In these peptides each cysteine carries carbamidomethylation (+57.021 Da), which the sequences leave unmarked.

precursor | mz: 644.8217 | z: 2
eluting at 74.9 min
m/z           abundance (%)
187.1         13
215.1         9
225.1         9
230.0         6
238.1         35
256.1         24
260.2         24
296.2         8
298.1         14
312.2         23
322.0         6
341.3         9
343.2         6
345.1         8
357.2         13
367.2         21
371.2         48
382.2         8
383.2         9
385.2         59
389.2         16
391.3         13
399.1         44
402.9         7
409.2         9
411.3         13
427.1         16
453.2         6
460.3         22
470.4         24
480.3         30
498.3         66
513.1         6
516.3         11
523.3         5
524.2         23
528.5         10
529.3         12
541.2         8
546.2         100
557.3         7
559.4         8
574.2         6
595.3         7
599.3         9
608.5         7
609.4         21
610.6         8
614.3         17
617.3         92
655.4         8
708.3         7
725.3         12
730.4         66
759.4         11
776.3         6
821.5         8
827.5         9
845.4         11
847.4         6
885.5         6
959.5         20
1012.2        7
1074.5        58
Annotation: y3 +SHR at 399.1; y4 +F at 546.2; y5 +A at 617.3; y6 +L at 730.4; y7 +D at 845.4; y8++ +N at 480.3; y9 +D at 1074.5; b2 +TI at 215.1; y3-NH3 at 382.2; y4-NH3 at 529.3; y5-H2O at 599.3; b4-NH3 at 427.1; b5-H2O at 541.2; b6-NH3 at 655.4; b7-H2O at 725.3; a2 at 187.1; y2 or b3-H2O at 312.2; y8 or b9-H2O at 959.5
Interpretation: TIDNDLAFSHR
Probability correct: 99%
Chemical formula: C55H85N17O19; Calculated monoisotopic mass: 1287.6208 Da; Error: +6.3 ppm; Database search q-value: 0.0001; Protein: ATP-dependent 6-phosphofructokinase (pfk, Q9BIC6); Residues: 225-235

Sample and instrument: Species: Leishmania donovani. Recorded for this sample: strain: HU3; material: promastigote cells; time: mid-logarithmic growth phase; medium: RPMI with 10% fetal bovine serum and hemin. Digestion: trypsin. Spectra from LTQ Orbitrap Velos. Expect fragment mass errors of up to 0.5 m/z.